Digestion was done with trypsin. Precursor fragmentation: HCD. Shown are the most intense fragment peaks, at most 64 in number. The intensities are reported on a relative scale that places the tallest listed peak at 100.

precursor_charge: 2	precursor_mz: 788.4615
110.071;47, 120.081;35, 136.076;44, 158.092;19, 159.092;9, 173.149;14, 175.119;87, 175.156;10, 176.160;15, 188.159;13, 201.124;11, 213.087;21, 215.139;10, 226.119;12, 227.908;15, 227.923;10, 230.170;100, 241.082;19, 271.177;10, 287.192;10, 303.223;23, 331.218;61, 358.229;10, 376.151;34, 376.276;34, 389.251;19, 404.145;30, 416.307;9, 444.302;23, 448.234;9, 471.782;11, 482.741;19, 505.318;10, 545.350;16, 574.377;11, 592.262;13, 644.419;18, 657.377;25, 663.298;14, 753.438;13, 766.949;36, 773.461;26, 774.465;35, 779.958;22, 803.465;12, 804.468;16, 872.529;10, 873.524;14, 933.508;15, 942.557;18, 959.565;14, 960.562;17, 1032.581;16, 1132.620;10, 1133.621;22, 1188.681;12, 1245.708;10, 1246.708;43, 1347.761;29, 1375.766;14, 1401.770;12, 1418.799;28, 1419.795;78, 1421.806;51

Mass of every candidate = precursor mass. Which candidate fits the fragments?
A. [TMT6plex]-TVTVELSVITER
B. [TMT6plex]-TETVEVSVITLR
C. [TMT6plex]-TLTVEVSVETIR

Choice C, [TMT6plex]-TLTVEVSVETIR.

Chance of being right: 0.99
Identified fragments:
158.092: y1-NH3+
175.119: y1+
230.170: whole tag
271.177: y2-NH3+
303.223: a1+
331.218: b1+
389.251: y3+
416.307: a2+
444.302: b2+
545.350: b3+
644.419: b4+
773.461: b5+
803.465: y7+
872.529: b6+
959.565: b7+
960.562: b7+ isotope
1132.620: y10+
1245.708: y11+